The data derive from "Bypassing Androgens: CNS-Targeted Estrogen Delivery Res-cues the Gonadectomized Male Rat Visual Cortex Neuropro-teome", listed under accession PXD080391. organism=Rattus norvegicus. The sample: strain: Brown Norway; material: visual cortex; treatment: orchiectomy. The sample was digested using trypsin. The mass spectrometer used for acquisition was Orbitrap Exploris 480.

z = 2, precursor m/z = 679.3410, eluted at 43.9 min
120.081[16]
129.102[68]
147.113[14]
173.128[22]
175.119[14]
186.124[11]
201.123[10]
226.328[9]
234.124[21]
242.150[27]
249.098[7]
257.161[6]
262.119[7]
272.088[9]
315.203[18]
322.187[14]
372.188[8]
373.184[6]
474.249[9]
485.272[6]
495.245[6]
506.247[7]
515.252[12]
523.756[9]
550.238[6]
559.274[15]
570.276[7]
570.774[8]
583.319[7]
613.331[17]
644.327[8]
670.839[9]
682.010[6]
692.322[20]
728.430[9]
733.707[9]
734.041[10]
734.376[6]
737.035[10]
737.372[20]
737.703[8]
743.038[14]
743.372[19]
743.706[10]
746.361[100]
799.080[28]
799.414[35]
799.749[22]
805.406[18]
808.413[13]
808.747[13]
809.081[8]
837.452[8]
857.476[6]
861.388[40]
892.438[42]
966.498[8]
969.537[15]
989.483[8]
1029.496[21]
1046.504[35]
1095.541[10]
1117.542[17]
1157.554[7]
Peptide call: SIQHSISMPAMR
Certainty: very high, 99%
Close rivals: none close
Mods: none; Error: +2.4 ppm; Cleavages seen: 7 of 11; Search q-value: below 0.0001; Precursor neutral mass: 1356.667 Da; Order not shown by the fragments: S1-I2, S7-M8, P9-M11
Matched peaks:
120.081[16] [none]
129.102[68] [none]
147.113[14] [none]
173.128[22] [a2]
175.119[14] [y1]
186.124[11] [none]
201.123[10] [b2]
226.328[9] [none]
234.124[21] [none]
242.150[27] [none]
249.098[7] [none]
257.161[6] [none]
262.119[7] [none]
272.088[9] [none]
315.203[18] [none]
322.187[14] [none]
372.188[8] [none]
373.184[6] [none]
474.249[9] [y4]
485.272[6] [none]
495.245[6] [none]
506.247[7] [y9-H2O++]
515.252[12] [y9++]
523.756[9] [none]
550.238[6] [none]
559.274[15] [none]
570.276[7] [y10-H2O++]
570.774[8] [y10-NH3++]
583.319[7] [none]
613.331[17] [none]
644.327[8] [none]
670.839[9] [none]
682.010[6] [none]
692.322[20] [y6]
728.430[9] [none]
733.707[9] [none]
734.041[10] [none]
734.376[6] [none]
737.035[10] [none]
737.372[20] [none]
737.703[8] [none]
743.038[14] [none]
743.372[19] [none]
743.706[10] [none]
746.361[100] [none]
799.080[28] [none]
799.414[35] [none]
799.749[22] [none]
805.406[18] [y7]
808.413[13] [none]
808.747[13] [none]
809.081[8] [none]
837.452[8] [none]
857.476[6] [none]
861.388[40] [none]
892.438[42] [y8]
966.498[8] [none]
969.537[15] [none]
989.483[8] [none]
1029.496[21] [y9]
1046.504[35] [none]
1095.541[10] [none]
1117.542[17] [none]
1157.554[7] [y10]